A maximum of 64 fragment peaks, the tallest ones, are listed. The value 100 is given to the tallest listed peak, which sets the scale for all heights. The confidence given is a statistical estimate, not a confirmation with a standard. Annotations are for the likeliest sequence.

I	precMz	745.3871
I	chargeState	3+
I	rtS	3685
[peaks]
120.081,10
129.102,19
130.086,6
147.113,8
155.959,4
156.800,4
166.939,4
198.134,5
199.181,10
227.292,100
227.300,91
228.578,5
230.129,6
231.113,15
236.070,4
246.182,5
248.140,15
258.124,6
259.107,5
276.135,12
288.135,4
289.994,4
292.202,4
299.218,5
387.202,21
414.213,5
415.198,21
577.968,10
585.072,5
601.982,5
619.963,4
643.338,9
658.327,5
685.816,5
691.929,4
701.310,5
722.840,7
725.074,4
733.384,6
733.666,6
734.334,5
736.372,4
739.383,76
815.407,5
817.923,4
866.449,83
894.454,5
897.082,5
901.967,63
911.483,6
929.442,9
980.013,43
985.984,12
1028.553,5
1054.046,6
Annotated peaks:
147.113  y1 +K
246.182  y2 +V
817.923  y14++
866.449  y15++ +P
901.967  y16++ +A
980.013  y18++ +GV
276.135  b2 +QF
129.102  y1-H2O
130.086  y1-NH3
258.124  b2-H2O
259.107  b2-NH3
414.213  b4-H2O
415.198  b4-NH3
643.338  b12-H2O++
736.372  b14-H2O++
929.442  b17-H2O++
985.984  b18-H2O++
248.140  a2
739.383  precursor-H2O+++
120.081  imm(F)
Top hit: QFGVAPFTIARN(+0.98)ADQEELVK (very weak); or QFGVAPFTIARNADQ(+0.98)EELVK (very weak)
Localization is not certain.

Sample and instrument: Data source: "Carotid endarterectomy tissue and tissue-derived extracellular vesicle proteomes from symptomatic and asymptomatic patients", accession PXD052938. The origin of the sample is Homo sapiens. Enzyme: trypsin. The spectra come from Orbitrap Exploris 480, and fragmentation was by HCD.